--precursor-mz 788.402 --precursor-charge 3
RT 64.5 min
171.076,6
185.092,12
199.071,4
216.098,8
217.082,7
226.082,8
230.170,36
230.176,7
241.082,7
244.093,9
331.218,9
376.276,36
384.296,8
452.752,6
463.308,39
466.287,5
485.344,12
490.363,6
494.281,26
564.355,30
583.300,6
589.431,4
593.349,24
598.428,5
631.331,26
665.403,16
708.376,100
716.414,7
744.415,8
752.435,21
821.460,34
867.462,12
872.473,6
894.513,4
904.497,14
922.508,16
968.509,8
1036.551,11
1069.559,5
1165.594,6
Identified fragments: 199.07 [int(TD-H2O)]; 216.10 [int(TN)]; 217.08 [int(TD)]; 226.08 [int(NE-H2O)]; 230.17 [whole tag]; 244.09 [int(NE)]; 331.22 [b1]; 376.28 [y1]; 463.31 [y2]; 466.29 [a2]; 494.28 [b2]; 564.36 [y3]; 593.35 [b3]; 665.40 [y4]; 708.38 [b4]; 752.44 [y5]; 821.46 [b5]; 867.46 [y6]; 894.51 [a6]; 904.50 [b6-H2O]; 922.51 [b6]; 968.51 [y7]; 1036.55 [b7]; 1069.56 [y8]; 1165.59 [b8]
Candidates, best first: {"[+229.1629]-TYVDLTNEETTDSTTSK[+229.1629]": 0.99}
Mods: a TMT 6/10/11-plex tag on the N-terminus and a TMT 6/10/11-plex tag on K17; Formula: C94[13C]8H165N21[15N]2O40; Bond coverage: 16 of 16; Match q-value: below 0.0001; Protein match: Tyrosyl-DNA phosphodiesterase 2 (TDP2, O95551); Organism: Homo sapiens; Observed mass: 2362.184 Da; Residues whose order the peaks leave open: none

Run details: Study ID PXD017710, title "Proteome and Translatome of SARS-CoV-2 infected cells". organism=Homo sapiens. Sample conditions: run type: fraction series; material: cells; fraction: 2. Proteins were subjected to digestion with trypsin. Peptides were fragmented with HCD and the spectra were recorded on Q Exactive HF.